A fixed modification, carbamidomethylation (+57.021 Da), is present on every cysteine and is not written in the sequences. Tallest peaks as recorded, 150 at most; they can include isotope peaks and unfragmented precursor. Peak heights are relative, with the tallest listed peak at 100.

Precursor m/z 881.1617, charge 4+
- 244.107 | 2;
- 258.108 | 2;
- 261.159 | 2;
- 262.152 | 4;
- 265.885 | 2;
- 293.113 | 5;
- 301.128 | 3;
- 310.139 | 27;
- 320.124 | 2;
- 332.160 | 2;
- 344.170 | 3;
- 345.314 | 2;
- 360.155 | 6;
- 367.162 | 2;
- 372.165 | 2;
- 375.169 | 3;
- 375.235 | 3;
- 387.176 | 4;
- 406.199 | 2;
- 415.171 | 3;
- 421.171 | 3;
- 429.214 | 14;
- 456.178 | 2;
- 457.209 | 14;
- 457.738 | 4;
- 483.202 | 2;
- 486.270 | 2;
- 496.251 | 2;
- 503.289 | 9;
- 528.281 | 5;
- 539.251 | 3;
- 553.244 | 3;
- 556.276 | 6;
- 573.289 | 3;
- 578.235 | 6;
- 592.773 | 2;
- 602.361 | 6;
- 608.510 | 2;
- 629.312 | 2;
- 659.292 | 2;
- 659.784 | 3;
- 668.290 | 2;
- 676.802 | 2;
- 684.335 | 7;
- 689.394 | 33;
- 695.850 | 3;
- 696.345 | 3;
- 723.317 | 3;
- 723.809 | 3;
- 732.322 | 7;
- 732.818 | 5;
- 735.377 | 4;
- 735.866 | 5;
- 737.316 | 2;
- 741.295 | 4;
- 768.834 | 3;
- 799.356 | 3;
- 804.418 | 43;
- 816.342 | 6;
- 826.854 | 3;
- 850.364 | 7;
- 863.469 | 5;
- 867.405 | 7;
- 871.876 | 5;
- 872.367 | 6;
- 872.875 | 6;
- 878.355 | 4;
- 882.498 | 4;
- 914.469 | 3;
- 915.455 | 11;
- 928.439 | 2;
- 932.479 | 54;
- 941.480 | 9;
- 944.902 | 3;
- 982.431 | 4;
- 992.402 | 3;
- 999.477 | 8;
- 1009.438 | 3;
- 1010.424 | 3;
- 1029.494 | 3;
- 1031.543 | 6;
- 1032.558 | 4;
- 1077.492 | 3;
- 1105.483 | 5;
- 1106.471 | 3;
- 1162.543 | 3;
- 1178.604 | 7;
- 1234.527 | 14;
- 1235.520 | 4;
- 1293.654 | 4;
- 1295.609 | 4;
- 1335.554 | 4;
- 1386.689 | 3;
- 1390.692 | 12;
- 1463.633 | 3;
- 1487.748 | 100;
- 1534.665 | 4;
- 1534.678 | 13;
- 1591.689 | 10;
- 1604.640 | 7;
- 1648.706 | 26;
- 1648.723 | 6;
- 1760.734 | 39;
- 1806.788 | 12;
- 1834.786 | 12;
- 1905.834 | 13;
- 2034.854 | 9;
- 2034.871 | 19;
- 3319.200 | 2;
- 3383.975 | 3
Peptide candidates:
* GGYHYYHNLETQAGGWAEPPDFVQN(deam)SVQLSR 0.99
Chemical formula: C158H221N43O50; Theoretical neutral mass: 3520.6072 Da; Mass error: +3.0 ppm; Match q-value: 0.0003; Protein: IQ motif containing GTPase activating protein 1 (Iqgap1, A0A8I6AJK7); Location: 811-841; Measured neutral mass: 3520.618 Da; Residues the ladder does not order: G1-H4, S30-R31
Annotation: 1487.75 is y13 | 932.48 is y8 | 804.42 is y7 | 689.39 is y6 | 310.14 is int PPD | 1648.71 is b15 | 2034.87 is b18 | 1234.53 is b10 | 457.21 is int PPDF | 1905.83 is b17 | 1806.79 is a16 | 1390.69 is y12 | 1834.79 is b16 | 915.46 is y8-NH3 | 1591.69 is b14 | 503.29 is y4 | 1178.60 is y10 | 684.34 is int PPDFVQ | 850.36 is a7 | 732.32 is b12++ | 602.36 is y5 | 556.28 is int PPDFV | 578.24 is b5 | 360.16 is int PDF | 816.34 is b15-NH3++ | 1031.54 is y9 | 735.87 is y13-NH3++ | 732.82 is b12++ M+1 | 1105.48 is b9 | 262.15 is y2 | 457.74 is y8-H2O++ | 1534.67 is b13 | 1293.65 is y11 | 878.36 is b7 | 741.30 is b6 | 735.38 is y13-H2O++ | 387.18 is a4 | 659.78 is b11-NH3++ | 1463.63 is b12 | 944.90 is b17-NH3++ | 992.40 is b8 | 695.85 is y12++ | 375.24 is y3 | 723.81 is b12-NH3++ | 1077.49 is a9 | 1106.47 is b20-NH3++ | 914.47 is y8-H2O | 553.24 is b9++ | 301.13 is int YH | 415.17 is b4 | 723.32 is b12-H2O++ | 372.17 is int AGGW | 244.11 is int GW | 486.27 is y4-NH3 | 668.29 is b11++ | 659.29 is b11-H2O++

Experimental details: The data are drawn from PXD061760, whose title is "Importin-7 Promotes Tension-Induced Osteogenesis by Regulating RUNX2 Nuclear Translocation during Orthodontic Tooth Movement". Species of origin: Rattus norvegicus. Conditions of this sample: material: bone marrow mesenchymal stem cells (lysate); pull-down: anti-IPO7 antibody; extract: immunoprecipitate. The sample was digested using trypsin. Acquisition instrument: Q Exactive. Peaks come from MaxQuant's processed lists, in which most multiply charged fragments are given as 1+.